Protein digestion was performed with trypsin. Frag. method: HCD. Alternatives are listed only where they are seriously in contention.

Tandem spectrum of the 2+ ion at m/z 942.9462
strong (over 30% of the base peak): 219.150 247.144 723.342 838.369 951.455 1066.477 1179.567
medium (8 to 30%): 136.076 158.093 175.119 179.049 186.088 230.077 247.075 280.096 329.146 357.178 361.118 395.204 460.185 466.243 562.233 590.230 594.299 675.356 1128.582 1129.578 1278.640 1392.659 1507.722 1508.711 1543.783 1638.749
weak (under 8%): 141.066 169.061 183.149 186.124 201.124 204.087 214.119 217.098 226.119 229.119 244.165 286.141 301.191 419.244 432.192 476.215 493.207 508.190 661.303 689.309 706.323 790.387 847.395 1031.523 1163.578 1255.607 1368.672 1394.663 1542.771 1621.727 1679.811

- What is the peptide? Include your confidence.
  FVMDNVLDLDEGAAGYR
Confidence: 99%
Close rivals: nothing close

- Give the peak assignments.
  1179.567: y11, 1066.477: y10, 219.150: a2, 951.455: y9, 723.342: y7, 247.144: b2, 838.369: y8, 594.299: y6, 361.118: int MDN, 1278.640: y12, 175.119: y1, 460.185: int VMDN, 1638.749: y15, 136.076: Imm-Y, 590.230: b5-NH3, 329.146: int DNV, 247.075: int MD, 466.243: y4, 395.204: y3, 158.093: y1-NH3, 230.077: int DN, 229.119: int LD, 493.207: b4, 706.323: b6, 214.119: int NV, 186.124: int NV-CO, 201.124: int LD-CO, 1621.727: y15-NH3

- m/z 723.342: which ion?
  For m/z 723.342, the assignment is y7: the last 7 residues (EGAAGYR), charge 1+.

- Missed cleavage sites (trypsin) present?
  None present.